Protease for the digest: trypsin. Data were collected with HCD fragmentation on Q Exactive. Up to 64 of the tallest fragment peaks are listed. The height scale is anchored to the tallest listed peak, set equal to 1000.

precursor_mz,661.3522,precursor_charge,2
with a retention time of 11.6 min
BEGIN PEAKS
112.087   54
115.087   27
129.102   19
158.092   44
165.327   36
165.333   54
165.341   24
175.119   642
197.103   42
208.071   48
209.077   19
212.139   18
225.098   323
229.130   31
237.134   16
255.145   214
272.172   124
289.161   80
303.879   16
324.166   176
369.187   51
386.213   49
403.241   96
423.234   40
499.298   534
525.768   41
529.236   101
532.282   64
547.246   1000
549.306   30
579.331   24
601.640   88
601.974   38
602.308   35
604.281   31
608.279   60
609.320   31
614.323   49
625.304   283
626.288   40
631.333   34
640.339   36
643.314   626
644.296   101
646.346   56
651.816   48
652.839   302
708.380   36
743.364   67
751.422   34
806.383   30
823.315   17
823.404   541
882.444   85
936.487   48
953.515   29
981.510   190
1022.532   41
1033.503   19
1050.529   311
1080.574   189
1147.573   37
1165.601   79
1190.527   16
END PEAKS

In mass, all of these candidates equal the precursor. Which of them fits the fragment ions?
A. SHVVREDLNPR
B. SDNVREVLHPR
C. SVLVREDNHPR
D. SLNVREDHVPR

A
Matched b and y ions: 17 for A, 5 for B, 6 for C and 5 for D.

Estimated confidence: secure, 99%
Peak identities:
112.087 imm R-NH3
158.092 y1-NH3
175.119 y1
197.103 a2
225.098 b2
237.134 int(HV)
255.145 y2-NH3
272.172 y2
324.166 b3
369.187 y3-NH3
386.213 y3
423.234 b4
499.298 y4
525.768 b9++
549.306 y9++
579.331 b5
609.320 y10-NH3++
614.323 y5
652.839 parent-NH3++
708.380 b6
743.364 y6
806.383 b7-NH3
823.404 b7
882.444 y7-NH3
936.487 b8
981.510 y8-NH3
1022.532 a9
1033.503 b9-NH3
1050.529 b9
1080.574 y9-NH3
1147.573 b10